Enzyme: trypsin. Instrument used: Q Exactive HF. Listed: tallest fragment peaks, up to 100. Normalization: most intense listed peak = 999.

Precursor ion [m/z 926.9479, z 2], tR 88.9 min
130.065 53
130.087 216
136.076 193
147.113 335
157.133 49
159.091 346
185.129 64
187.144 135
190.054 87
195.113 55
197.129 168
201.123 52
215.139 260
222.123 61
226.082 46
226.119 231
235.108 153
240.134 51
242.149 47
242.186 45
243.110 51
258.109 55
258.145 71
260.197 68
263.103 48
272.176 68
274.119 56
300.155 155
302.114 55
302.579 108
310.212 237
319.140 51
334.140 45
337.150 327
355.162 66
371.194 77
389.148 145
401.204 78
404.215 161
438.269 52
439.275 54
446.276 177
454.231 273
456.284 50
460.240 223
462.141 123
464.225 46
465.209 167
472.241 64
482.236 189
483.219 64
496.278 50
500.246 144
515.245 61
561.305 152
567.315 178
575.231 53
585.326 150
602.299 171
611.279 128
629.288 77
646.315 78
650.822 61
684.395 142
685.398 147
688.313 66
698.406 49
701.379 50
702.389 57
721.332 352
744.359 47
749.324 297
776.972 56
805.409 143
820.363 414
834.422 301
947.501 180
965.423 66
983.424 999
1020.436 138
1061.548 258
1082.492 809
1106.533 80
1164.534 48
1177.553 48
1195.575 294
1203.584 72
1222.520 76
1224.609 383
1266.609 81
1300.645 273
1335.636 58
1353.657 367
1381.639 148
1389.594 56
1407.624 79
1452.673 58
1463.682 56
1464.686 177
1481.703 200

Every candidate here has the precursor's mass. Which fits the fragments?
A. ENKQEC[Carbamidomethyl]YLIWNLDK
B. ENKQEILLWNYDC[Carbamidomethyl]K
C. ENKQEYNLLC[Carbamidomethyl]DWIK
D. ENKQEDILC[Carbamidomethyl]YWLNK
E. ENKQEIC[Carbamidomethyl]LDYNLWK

Choice C, ENKQEYNLLC[Carbamidomethyl]DWIK.

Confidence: 99%
Labelled peaks: 130.087 y1-NH3+ | 136.076 Y immonium | 147.113 y1+ | 159.091 W immonium | 226.082 b2-H2O+ | 242.186 y2-H2O+ | 260.197 y2+ | 355.162 b3-NH3+ | 389.148 internal LC[Carbamidomethyl]D | 446.276 y3+ | 462.141 internal C[Carbamidomethyl]DW | 482.236 b4-H2O+ | 483.219 b4-NH3+ | 500.246 b4+ | 561.305 y4+ | 575.231 internal LC[Carbamidomethyl]DW | 611.279 b5-H2O+ | 629.288 b5+ | 721.332 y5+ | 805.409 y12++ | 834.422 y6+ | 947.501 y7+ | 1061.548 y8+ | 1224.609 y9+ | 1335.636 y10-H2O+ | 1353.657 y10+ | 1389.594 b11-H2O+ | 1407.624 b11+ | 1463.682 y11-H2O+ | 1464.686 y11-NH3+ | 1481.703 y11+